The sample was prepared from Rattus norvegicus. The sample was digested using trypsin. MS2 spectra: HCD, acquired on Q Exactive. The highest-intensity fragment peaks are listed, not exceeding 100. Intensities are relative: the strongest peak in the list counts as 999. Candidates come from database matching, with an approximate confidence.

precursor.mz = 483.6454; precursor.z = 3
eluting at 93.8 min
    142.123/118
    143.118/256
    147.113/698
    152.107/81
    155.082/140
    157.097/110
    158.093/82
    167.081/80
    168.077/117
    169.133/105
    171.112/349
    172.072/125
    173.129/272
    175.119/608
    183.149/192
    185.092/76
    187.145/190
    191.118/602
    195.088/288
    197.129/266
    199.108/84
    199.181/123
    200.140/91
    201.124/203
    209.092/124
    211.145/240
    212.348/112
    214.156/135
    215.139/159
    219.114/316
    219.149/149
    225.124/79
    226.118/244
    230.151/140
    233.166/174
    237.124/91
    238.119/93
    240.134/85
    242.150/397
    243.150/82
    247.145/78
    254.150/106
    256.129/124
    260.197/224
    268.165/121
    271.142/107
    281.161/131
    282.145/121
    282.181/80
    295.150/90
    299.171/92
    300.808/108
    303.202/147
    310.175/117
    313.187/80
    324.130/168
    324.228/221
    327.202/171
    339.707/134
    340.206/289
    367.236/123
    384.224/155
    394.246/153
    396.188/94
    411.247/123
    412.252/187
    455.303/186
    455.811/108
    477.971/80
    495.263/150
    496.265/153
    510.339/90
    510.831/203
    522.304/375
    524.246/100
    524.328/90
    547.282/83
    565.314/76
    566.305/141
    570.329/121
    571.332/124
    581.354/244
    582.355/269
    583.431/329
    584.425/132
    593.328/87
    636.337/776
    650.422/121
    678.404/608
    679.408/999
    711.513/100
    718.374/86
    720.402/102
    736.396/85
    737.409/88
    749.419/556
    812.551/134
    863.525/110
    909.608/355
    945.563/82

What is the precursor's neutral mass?
The value is 1447.914 Da, the product of (m/z − 1.00728) and 3.

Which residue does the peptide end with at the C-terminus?
Lysine, symbol K.

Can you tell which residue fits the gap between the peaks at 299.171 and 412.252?
The gap amounts to 113.081; the matching residue is leucine or isoleucine (L/I) at residue mass 113.084.

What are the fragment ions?
y1 = 147.11, y2 = 260.20, y3^2 = 187.15, y6 = 711.51, y7 = 812.55, y8 = 909.61, y8^2 = 455.30, b3 = 299.17, b4 = 412.25, y9-18^2 = 510.34, y9-17^2 = 510.83, b2-18 = 168.08, b3-18 = 281.16, b3-17 = 282.15, b4-18 = 394.25, b5-18 = 522.30, b7-18 = 720.40, b9-18 = 945.56, a2 = 158.09, parent-17^3 = 477.97

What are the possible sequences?
QGLLQPTKPIILK [high]